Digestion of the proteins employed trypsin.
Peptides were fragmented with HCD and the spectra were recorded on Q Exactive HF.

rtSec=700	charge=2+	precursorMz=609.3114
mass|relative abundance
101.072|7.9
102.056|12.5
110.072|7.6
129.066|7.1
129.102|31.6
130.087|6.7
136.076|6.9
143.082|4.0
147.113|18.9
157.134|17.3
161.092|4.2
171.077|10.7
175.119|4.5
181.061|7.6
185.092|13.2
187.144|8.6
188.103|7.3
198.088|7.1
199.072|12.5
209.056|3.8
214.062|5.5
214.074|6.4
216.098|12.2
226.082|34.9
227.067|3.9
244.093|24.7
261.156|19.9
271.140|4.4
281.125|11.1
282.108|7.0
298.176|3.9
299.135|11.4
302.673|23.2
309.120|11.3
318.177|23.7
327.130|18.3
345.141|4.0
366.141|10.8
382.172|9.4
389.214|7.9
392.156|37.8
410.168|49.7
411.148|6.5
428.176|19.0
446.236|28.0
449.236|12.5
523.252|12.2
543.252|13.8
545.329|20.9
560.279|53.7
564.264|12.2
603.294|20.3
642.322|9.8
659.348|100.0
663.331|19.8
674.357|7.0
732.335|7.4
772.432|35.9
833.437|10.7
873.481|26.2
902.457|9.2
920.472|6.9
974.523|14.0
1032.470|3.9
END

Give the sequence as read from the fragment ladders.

Precursor m/z = 609.3114, charge = 2+, neutral mass = 1216.608 Da.

y ions: C-terminus first, starting mass water plus a proton (19.018):
y1 147.113: +128.095 = K
y2 261.156: +114.043 = N
y3 318.177: +57.021 = G
y4 389.214: +71.037 = A
y5 446.236: +57.022 = G
y6 560.279: +114.043 = N
y7 659.348: +99.069 = V
y8 772.432: +113.084 = L/I
y9 873.481: +101.049 = T
y10 974.523: +101.042 = T
MH+ minus the last y ion: 243.09 = a gap, perhaps D + Q, or E + N, or G + W

Series: b; read from: N-terminus; start: a proton (1.007):
b2 244.093: +243.086 = a gap, perhaps D + Q, or E + N, or G + W
b3 345.141: +101.048 = T

Combined: [243.086]TTLVNGAGNK. These steps give only the mass of each gap. Each L may be isoleucine.

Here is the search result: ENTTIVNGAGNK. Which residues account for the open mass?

EN weighs 243.086, for the gap of 243.086.
The peptide's calculated mass is 1216.605 Da.

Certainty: high
Fragment annotation: {"147.11": "y1", "261.16": "y2", "318.18": "y3", "389.21": "y4", "446.24": "y5", "560.28": "y6", "659.35": "y7", "772.43": "y8", "873.48": "y9", "974.52": "y10", "244.09": "b2", "345.14": "b3", "129.10": "y1-H2O", "130.09": "y1-NH3", "543.25": "y6-NH3", "642.32": "y7-NH3", "226.08": "b2-H2O", "227.07": "b2-NH3", "327.13": "b3-H2O", "428.18": "b4-H2O", "102.06": "a1", "216.10": "a2", "101.07": "internal GA-CO", "129.07": "internal GA", "271.14": "internal VNG"}